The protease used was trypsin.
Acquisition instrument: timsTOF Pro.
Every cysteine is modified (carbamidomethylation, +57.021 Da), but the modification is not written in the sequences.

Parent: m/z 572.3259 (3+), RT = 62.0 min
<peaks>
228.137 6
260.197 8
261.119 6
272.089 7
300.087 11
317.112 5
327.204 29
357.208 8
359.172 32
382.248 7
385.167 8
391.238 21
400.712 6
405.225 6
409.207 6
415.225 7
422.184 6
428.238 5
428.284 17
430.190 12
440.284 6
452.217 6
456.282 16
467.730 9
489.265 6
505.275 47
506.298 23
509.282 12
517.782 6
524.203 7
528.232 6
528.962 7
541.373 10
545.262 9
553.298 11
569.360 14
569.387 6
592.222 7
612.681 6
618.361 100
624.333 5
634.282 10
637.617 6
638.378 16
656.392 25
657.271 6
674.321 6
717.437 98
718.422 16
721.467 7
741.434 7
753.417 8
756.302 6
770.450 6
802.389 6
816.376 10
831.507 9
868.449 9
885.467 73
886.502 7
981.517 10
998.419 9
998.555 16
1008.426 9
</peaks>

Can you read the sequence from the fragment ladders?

Neutral mass 1713.956 Da (precursor m/z 572.3259, 3+).

y series | from C-terminus | start H2O + H+ (19.018):
y2 260.197: +241.179 = tentatively K + L/I, order unknown
y3 391.238: +131.041 = M
y4 505.275: +114.037 = N
y5 618.361: +113.086 = L/I
y6 717.437: +99.076 = V
From the last y ion to the whole peptide (MH+): 997.53 = an unresolved gap

b-ion ladder, read starting at the N-terminus, from a single proton (1.007):
b? 357.208: +356.201 = an unresolved gap
b? 456.282: +99.074 = V
b? 569.360: +113.078 = L/I
b? 656.392: +87.032 = S
b? 770.450: +114.058 = N
b? 885.467: +115.017 = D
b? 998.555: +113.088 = L/I

Putting the steps together: (356.201 Da)VLSNDLVLNM(241.179 Da). This is not a full sequence. L = Leu or Ile.

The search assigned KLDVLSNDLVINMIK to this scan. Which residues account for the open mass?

356.201: KLD, 356.206 by calculation
241.179: IK, 241.179 by calculation
Total: 1713.970 Da calculated, 1713.956 Da from the precursor.

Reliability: 0.99
Peaks accounted for: 260.197: y2; 327.204: internal-VIN; 357.208: b3; 359.172: internal-INM; 391.238: y3; 428.284: a4; 430.190: internal-LSND; 440.284: internal-LVIN; 456.282: b4; 505.275: y4; 541.373: a5; 569.360: b5; 618.361: y5; 638.378: b6-H2O; 656.392: b6; 717.437: y6; 753.417: b7-NH3; 770.450: b7; 868.449: b8-NH3; 885.467: b8; 981.517: b9-NH3; 998.555: b9